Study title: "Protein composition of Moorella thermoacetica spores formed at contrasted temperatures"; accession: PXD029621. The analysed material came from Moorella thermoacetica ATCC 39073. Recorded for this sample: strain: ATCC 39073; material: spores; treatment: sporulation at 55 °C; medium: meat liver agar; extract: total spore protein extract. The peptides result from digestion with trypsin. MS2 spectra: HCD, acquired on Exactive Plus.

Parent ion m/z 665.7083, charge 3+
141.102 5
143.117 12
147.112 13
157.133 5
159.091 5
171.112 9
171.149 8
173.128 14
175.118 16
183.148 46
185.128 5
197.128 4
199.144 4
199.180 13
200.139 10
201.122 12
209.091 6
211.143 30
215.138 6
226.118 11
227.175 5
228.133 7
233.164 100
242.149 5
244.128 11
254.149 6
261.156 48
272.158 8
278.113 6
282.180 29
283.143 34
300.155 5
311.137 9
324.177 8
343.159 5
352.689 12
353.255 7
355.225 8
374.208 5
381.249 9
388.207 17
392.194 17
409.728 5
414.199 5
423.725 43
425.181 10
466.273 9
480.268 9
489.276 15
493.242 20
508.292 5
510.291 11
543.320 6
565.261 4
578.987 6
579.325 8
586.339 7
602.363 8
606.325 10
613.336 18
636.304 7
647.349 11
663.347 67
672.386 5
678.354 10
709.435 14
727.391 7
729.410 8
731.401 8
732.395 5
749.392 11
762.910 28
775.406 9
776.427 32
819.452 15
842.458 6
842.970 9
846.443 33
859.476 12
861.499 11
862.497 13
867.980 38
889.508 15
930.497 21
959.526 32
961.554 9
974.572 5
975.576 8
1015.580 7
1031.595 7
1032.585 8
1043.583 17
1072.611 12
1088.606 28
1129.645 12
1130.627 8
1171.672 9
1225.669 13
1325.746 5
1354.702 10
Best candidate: LFPLAVEHGAALIGLTMNK (prob. 99%)
Chemical formula: C92H151N23O24S | Calculated monoisotopic mass: 1994.1023 Da | Share of listed intensity explained: 43% | Backbone bonds with an ion: 16 of 18 | Order not shown by the fragments: L1-F2
Matched peaks:
- y1 +K, 147.112
- y3 +MN, 392.194
- y4 +T, 493.242
- y5 +L, 606.325
- y6 +G, 663.347
- y7 +I, 776.427
- y8 +L, 889.508
- y10 +AA, 1031.595
- y11 +G, 1088.606
- y12 +H, 1225.669
- y12(2+), 613.336
- y13 +E, 1354.702
- y14(2+) +V, 727.391
- y15(2+) +A, 762.910
- y16(2+) +L, 819.452
- y17(3+) +P, 578.987
- b2 +LF, 261.156
- b17(2+), 867.980
- y2-17, 244.128
- a2, 233.164
- int. GLT-18, 254.149
- int. GLT, 272.158
- int. PLA, 282.180
- int. AVE, 300.155
- int. PLAV, 381.249
- int. PLAVE, 510.291
- int. PLAVEH, 647.349
- y17(3+)+i, 579.325